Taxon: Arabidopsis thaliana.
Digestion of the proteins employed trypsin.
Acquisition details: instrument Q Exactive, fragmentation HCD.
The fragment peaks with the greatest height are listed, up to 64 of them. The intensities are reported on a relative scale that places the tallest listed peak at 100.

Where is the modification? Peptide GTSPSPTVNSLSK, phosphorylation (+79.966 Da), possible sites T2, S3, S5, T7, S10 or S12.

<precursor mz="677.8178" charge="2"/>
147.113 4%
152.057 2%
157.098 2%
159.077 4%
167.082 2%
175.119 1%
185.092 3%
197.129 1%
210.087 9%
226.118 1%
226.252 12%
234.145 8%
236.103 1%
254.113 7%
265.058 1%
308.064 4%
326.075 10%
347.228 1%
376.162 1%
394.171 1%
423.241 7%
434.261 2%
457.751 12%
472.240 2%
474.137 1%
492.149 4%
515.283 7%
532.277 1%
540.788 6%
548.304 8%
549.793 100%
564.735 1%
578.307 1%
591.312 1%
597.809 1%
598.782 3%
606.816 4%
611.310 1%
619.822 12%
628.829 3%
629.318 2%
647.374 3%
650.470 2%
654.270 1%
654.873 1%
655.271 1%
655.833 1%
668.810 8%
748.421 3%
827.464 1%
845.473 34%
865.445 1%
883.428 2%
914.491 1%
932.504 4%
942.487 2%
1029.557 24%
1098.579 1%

Result: site S3, GTS[Phospho]PSPTVNSLSK. b2 at 159.077 and y11++ at 598.782 can be matched with the modification on S3, but not with it on T2. Agreement with b3 at 326.075, y10++ at 515.283 and y10 at 1029.557 is found for S3 but not for S5. Looking at b3 at 326.075, y8 at 845.473 and y10 at 1029.557, the match is with S3, not with T7.

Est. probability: 99%
Labelled peaks: 147.113 [y1] | 234.145 [y2] | 347.228 [y3] | 434.261 [y4] | 548.304 [y5] | 647.374 [y6] | 748.421 [y7] | 845.473 [y8] | 423.241 [y8++] | 932.504 [y9] | 1029.557 [y10] | 515.283 [y10++] | 598.782 [y11++] | 159.077 [b2] | 326.075 [b3] | 827.464 [y8-H2O] | 914.491 [y9-H2O] | 457.751 [y9-H2O++] | 1098.579 [y11-H3PO4] | 549.793 [y11-H3PO4++] | 308.064 [b3-H2O] | 492.149 [b5-H2O] | 628.829 [precursor-H3PO4++] | 668.810 [precursor-H2O++] | 157.098 [internal PS-CO] | 167.082 [internal PS-H2O] | 185.092 [internal PS] | 265.058 [internal S[Phospho]P]